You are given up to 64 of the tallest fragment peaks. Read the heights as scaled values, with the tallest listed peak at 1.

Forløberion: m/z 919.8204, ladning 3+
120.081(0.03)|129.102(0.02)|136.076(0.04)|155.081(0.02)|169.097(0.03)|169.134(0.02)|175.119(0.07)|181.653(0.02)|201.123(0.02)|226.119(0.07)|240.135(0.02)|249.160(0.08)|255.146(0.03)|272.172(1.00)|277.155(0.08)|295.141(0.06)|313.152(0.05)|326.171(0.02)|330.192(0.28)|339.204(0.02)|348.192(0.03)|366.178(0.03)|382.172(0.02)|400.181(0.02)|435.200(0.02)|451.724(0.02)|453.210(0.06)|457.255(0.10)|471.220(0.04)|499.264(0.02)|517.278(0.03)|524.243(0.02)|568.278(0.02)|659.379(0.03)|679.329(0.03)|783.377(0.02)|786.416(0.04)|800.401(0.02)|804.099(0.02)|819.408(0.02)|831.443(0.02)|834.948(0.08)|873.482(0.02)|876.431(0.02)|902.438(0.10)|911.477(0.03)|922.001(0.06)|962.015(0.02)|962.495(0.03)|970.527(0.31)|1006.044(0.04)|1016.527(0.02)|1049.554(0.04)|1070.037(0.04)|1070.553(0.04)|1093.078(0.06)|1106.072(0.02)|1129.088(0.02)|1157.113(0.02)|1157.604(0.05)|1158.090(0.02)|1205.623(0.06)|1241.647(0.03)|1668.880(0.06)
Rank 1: LYAPGASSAPPPAPGRPSAQVWLVDPR (90%)
Formula: C126H193N35O35 | Calculated monoisotopic mass: 2756.4398 Da | Cleavages seen: 11 of 26 | Precursor neutral mass: 2756.439 Da | Order not shown by the fragments: L1-Y2, G5-A6, P12-D25
Peak labels: 175.119 (y(1)), 272.172 (y(2)), 873.482 (y(16)++), 922.001 (y(17)++), 970.527 (y(18)++), 1006.044 (y(19)++), 1049.554 (y(20)++), 1093.078 (y(21)++), 1157.113 (y(23)++), 1205.623 (y(24)++), 277.155 (b(2)), 348.192 (b(3)), 255.146 (y(2)-NH3), 962.015 (y(18)-NH3++), 800.401 (b(9)-H2O), 249.160 (a(2)), 155.081 (int(PG)), 169.097 (int(AP)), 226.119 (int(APG)), 313.152 (int(PGAS)), 400.181 (int(PGASS)), 471.220 (int(PGASSA)), 517.278 (int(PPPAPG)), 136.076 (imm. Y), 1157.604 (y(23)++ isotope)

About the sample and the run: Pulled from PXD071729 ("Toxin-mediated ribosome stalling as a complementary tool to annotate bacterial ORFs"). In terms of species, the sample is from Mycobacterium tuberculosis H37Rv. Digestion was done with trypsin. Analysis was carried out on Orbitrap Eclipse.